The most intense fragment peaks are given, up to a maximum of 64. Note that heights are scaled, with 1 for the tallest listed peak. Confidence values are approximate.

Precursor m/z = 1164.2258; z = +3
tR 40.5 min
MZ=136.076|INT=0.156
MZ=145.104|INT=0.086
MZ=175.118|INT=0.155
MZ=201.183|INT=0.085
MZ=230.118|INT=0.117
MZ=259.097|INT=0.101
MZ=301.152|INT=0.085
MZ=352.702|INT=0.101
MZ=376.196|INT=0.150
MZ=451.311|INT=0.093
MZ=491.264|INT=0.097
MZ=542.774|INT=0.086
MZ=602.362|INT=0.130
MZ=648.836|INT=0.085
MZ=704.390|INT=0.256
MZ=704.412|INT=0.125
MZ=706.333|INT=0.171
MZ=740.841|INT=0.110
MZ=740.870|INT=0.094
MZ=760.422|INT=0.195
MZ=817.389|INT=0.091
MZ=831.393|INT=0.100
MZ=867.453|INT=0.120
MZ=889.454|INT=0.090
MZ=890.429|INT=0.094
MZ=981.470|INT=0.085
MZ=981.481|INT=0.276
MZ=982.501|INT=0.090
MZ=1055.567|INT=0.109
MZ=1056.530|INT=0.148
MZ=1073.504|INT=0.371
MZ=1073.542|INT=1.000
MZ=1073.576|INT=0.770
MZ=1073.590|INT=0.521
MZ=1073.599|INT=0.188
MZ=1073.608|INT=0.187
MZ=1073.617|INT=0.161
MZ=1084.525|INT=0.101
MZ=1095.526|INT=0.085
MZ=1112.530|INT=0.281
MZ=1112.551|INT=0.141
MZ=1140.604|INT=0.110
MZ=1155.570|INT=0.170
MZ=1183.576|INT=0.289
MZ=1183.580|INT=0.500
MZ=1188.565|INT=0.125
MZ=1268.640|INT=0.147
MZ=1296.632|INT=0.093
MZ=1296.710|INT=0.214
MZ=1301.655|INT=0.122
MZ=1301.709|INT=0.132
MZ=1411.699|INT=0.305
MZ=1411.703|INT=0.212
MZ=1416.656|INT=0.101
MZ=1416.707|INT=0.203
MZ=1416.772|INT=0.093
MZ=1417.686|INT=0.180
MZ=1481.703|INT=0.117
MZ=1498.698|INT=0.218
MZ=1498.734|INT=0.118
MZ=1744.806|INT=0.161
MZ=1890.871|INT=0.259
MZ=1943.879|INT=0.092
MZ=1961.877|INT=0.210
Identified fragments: 1073.54: y10, 1183.58: b7, 1411.70: b9, 1890.87: b13, 704.39: b3, 1416.71: y13, 760.42: y7, 1744.81: b12-H2O, 136.08: imm(Y), 175.12: y1, 376.20: y3, 1056.53: y10-NH3, 1112.55: b6, 602.36: y5, 1188.57: y11, 1301.66: y12, 867.45: b4, 1498.73: b10, 1481.70: b10-NH3, 1055.57: y10-H2O, 352.70: b3^2, 831.39: b11^2, 491.26: b5^2, 740.87: b10-H2O^2, 301.15: internal-TQA, 648.84: b8^2, 981.47: b14^2, 1095.53: b16^2
Ranking:
1) [+304.2054]-RQDYNMAIDSYTQAIDLDPSEGTLLSNR | 0.99
Mass error: -12.4 ppm
Matched intensity: 45%
Backbone bonds with an ion: 19 of 27
Precursor neutral mass: 3489.656 Da
Order not fixed by the main ion series: R1-D3, T12-Q13, P19-E21, G22-T23, S26-N27

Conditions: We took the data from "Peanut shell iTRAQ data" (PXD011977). The sample was taken from Arachis hypogaea. The sample: run type: fraction series; material: shell; extract: high-pH reversed-phase peptide fraction; itraq channels: mixed treatment conditions. The proteins had been digested by trypsin. MS/MS acquired on TripleTOF 5600.